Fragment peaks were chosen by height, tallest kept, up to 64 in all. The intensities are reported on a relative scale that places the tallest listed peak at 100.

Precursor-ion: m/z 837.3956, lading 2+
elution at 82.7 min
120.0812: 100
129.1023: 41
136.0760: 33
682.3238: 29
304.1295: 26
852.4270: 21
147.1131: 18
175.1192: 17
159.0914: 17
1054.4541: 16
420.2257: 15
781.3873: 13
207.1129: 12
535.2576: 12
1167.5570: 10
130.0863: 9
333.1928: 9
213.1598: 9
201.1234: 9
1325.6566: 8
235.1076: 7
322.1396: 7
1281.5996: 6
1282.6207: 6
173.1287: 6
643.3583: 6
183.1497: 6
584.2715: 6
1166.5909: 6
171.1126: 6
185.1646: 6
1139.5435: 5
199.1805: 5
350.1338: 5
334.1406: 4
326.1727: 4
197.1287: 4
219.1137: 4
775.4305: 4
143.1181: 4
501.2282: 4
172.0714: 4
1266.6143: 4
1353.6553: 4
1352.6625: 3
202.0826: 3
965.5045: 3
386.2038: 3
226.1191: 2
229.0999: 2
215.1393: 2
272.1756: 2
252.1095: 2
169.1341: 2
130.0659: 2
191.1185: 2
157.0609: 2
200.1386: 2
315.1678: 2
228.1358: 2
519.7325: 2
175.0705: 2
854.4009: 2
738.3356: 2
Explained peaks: 147.11 [y1], 333.19 [y2], 420.23 [y3], 535.26 [y4], 682.32 [y5], 781.39 [y6], 852.43 [y7], 965.50 [y8], 1166.59 [y10], 1281.60 [y11], 1352.66 [y12], 175.07 [b2], 322.14 [b3], 1139.54 [b11], 129.10 [y1-H2O], 130.09 [y1-NH3], 157.06 [b2-H2O], 304.13 [b3-H2O], 143.12 [int(AV-CO)], 171.11 [int(AV)], 191.12 [int(FA-CO)], 200.14 [int(NL-CO)], 202.08 [int(SN)], 207.11 [int(SF-CO)], 219.11 [int(FA)], 228.14 [int(NL)], 235.11 [int(SF)], 315.17 [int(SNL)], 334.14 [int(FAD)], 350.13 [int(FDS)], 386.20 [int(SNLA)], 120.08 [imm F], 159.09 [imm W], 1353.66 [y12 isotope]
Call: SSFADSNLAVFDSWK, probability 99%
Precursor error: +2.0 ppm | Explained intensity: 69% | Backbone bonds with an ion: 12 of 14 | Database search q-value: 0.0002 | Precursor neutral mass: 1672.777 Da | Order not fixed by the main ion series: S6-N7

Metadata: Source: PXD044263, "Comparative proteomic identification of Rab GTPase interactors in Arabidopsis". This one is from Arabidopsis thaliana. Conditions of this sample: strain: Col-0; material: roots; treatment: naphthyl acetic acid; dose: 5 µM; time: 3 days after treatment (17 days growth); medium: 0.3x Murashige and Skoog, 1% sucrose, liquid; extract: anti-GFP co-immunoprecipitation of crosslinked microsomes. Digested with trypsin. Measurements were performed with Q Exactive as the instrument.